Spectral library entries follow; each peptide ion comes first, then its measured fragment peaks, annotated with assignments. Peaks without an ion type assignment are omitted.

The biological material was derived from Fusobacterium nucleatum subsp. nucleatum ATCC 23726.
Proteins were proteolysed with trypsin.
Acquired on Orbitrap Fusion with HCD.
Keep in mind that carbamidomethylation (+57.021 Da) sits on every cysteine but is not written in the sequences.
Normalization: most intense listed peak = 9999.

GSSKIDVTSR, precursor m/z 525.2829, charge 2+
	117.065/357 "a2"
	175.119/1045 "y1"
	198.125/1456 "int. SK-H2O"
	214.081/797 "b3-H2O"
	216.134/3071 "int. SK"
	262.151/616 "y2"
	342.177/1116 "b4-H2O"
	363.197/1495 "y3"
	409.739/1295 "y7++"
	453.258/1267 "y8++"
	455.263/945 "b5-H2O"
	462.268/4685 "y4"
	473.271/909 "b5"
	516.281/1380 "precursor-H2O++"
	577.298/8871 "y5"
	690.382/9999 "y6"
	818.470/914 "y7"
	905.510/1027 "y8"
Match probability: 99%

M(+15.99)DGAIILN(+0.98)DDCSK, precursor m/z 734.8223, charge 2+
	129.102/8368 "y1-H2O"
	130.086/2773 "y1-NH3"
	147.112/3174 "y1"
	263.070/9262 "b2"
	320.091/9485 "b3"
	363.136/3322 "a4"
	391.131/9999 "b4"
	394.176/6995 "y3"
	624.242/4970 "y5"
	739.259/9619 "y6"
	852.344/9269 "y7"
	965.423/6340 "y8"
	1078.510/2522 "y9"
Match probability: 98%